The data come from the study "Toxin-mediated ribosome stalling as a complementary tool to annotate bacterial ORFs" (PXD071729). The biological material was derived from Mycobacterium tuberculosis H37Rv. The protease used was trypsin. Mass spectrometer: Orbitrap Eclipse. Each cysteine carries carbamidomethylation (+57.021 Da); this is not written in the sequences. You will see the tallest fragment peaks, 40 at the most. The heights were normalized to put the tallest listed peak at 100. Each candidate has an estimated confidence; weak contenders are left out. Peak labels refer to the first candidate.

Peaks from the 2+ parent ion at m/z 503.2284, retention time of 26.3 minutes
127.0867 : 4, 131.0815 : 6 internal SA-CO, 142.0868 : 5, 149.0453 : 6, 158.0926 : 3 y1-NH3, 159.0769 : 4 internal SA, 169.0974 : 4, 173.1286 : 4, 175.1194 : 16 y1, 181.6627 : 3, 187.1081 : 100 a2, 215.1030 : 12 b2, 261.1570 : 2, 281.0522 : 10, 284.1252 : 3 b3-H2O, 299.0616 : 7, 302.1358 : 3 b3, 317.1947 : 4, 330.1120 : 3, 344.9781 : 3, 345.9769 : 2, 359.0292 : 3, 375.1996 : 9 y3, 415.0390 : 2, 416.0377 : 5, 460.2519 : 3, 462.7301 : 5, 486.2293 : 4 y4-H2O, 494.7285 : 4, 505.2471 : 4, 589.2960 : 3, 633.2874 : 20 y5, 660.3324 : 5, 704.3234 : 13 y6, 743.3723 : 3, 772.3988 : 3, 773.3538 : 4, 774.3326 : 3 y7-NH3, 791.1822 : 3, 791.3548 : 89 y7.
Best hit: DVSAEEAER [0.99]
Modified residues: none
Molecular formula: C39H64N12O19
Theoretical neutral mass: 1004.4411 Da
Precursor error: +1.2 ppm
Intensity explained: 73%
Bonds covered: 5 of 8
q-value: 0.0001
Source protein: Probable enoyl-CoA hydratase EchA12 (echA12, P9WNN7)
Protein positions: 189-197
Protein's organism: Mycobacterium tuberculosis
Observed mass: 1004.442 Da
Stretches of unproven order: D1-V2, A7-E8